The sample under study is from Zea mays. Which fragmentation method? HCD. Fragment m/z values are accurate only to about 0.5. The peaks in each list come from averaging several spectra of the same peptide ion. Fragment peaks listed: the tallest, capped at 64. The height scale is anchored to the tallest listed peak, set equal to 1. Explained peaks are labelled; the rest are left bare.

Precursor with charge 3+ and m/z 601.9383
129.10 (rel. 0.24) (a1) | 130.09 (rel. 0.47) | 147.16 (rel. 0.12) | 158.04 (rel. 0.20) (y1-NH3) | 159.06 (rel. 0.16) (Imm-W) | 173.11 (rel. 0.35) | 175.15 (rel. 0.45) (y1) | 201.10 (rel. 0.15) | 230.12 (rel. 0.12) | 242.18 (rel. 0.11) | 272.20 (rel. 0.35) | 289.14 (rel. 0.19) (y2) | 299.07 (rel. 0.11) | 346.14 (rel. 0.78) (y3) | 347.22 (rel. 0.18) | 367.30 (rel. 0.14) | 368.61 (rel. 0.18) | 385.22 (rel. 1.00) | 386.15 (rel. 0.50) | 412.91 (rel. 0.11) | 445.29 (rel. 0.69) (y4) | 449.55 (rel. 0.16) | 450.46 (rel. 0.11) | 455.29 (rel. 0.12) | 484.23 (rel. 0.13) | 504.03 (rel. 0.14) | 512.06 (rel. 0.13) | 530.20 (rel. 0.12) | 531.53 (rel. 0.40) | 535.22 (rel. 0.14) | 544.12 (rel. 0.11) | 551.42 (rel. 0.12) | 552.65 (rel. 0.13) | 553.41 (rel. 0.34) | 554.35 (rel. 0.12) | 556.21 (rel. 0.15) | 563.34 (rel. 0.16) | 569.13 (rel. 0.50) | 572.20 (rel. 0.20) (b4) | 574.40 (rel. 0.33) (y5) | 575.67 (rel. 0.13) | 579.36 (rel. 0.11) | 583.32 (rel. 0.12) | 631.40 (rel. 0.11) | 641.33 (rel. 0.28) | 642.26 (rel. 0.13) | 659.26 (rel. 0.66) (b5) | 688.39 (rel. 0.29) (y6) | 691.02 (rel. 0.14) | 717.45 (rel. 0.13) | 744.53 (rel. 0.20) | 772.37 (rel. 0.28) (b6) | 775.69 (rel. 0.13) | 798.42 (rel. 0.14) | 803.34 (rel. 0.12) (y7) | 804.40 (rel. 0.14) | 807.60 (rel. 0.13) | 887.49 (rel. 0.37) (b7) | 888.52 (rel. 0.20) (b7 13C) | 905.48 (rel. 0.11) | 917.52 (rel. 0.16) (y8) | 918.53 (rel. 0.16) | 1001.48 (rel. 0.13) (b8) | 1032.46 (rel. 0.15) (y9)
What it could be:
1. RNDWSLDNDNEVGNR (confident)
Chemical formula: C72H110N26O29 | Bonds covered: 11 of 14